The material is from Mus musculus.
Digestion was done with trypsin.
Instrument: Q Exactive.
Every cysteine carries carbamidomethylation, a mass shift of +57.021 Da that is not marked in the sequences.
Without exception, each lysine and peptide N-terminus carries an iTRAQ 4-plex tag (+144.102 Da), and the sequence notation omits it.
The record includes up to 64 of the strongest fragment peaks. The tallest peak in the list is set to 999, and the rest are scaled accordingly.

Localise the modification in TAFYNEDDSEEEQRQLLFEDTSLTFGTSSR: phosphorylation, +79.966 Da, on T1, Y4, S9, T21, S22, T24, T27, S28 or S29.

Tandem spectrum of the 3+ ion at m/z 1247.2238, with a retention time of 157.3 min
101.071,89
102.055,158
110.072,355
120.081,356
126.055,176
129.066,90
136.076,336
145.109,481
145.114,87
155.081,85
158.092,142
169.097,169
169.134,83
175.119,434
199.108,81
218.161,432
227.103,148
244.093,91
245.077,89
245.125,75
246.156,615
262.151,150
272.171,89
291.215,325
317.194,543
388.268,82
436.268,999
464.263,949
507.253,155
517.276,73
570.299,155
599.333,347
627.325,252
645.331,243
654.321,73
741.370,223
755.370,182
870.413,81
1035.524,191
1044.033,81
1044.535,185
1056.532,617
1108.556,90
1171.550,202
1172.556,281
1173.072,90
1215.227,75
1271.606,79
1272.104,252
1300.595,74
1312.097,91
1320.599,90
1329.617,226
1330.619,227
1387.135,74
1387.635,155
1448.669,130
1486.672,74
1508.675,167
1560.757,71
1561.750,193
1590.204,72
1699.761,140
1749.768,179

The site is S9: TAFYNEDDS(ph)EEEQRQLLFEDTSLTFGTSSR. S9 accounts for b4 at 627.325, b5 at 741.370 and y22^2+ at 1320.599, which Y4 cannot do. The assignment to S9 agrees with b1 at 246.156, b2 at 317.194 and b3 at 464.263, while the assignment to T1 does not. Ion(s) y10 at 1056.532, y12 at 1300.595 and y14 at 1560.757: match for S9, no match for T21.

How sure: 99%
Peak annotations: 175.12 -> y1, 262.15 -> y2, 507.25 -> y5, 654.32 -> y6, 755.37 -> y7, 1056.53 -> y10, 1171.55 -> y11, 1300.60 -> y12, 1560.76 -> y14, 1320.60 -> y22^2+, 246.16 -> b1, 317.19 -> b2, 464.26 -> b3, 627.33 -> b4, 741.37 -> b5, 870.41 -> b6, 158.09 -> y1-NH3, 245.13 -> y2-NH3, 1271.61 -> y22-H3PO4^2+, 218.16 -> a1, 436.27 -> a3, 599.33 -> a4, 244.09 -> int(NE), 245.08 -> int(ED), 101.07 -> Q immonium, 102.06 -> E immonium, 120.08 -> F immonium, 136.08 -> Y immonium, 145.11 -> tag ion, 1172.56 -> y11 isotope